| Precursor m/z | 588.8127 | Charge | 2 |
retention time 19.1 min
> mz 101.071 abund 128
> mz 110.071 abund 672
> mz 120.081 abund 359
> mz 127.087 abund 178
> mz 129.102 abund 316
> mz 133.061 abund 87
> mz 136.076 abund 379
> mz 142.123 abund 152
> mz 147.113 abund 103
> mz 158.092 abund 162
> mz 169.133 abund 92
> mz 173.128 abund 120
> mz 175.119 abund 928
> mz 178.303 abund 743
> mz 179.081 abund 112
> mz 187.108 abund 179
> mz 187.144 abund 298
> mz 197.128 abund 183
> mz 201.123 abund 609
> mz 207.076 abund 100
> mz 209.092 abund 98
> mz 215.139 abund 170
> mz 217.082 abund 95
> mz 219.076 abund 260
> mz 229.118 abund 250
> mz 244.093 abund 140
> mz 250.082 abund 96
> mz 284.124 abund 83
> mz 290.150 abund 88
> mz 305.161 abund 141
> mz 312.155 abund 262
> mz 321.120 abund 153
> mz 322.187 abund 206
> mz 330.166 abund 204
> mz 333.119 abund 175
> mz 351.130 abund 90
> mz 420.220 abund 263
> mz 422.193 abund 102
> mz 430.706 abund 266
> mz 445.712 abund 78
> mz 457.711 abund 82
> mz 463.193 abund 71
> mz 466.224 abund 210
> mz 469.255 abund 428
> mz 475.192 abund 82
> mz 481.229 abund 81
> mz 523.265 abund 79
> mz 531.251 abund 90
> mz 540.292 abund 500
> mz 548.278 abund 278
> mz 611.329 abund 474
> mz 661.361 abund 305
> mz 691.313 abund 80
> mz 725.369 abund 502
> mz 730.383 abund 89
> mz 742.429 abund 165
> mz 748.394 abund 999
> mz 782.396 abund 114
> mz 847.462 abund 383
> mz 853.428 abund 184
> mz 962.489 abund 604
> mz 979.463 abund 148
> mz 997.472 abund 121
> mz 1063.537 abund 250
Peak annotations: 748.394: y7 | 175.119: y1 | 962.489: y9 | 847.462: y8 | 661.361: y6 | 187.144: a2 | 548.278: y5 | 420.220: y4 | 312.155: b3-H2O | 1063.537: y10 | 330.166: b3 | 197.128: b2-H2O | 215.139: b2 | 158.092: y1-NH3 | 101.071: imm. Q | 531.251: y5-NH3 | 730.383: y7-H2O | 523.265: y10-H2O^2+
Putative peptide: LTDVSLQGSTR
Chance of being right: 99%
Mods: none
Mass error: -3.2 ppm
Bonds covered: 8 of 10
Neutral mass: 1175.611 Da
Order not shown by the fragments: G8-T10

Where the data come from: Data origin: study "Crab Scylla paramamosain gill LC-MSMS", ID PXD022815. In terms of species, the sample is from Scylla paramamosain. The digest was prepared with trypsin. The mass spectrometer used was Orbitrap Fusion Lumos, with HCD as the fragmentation method.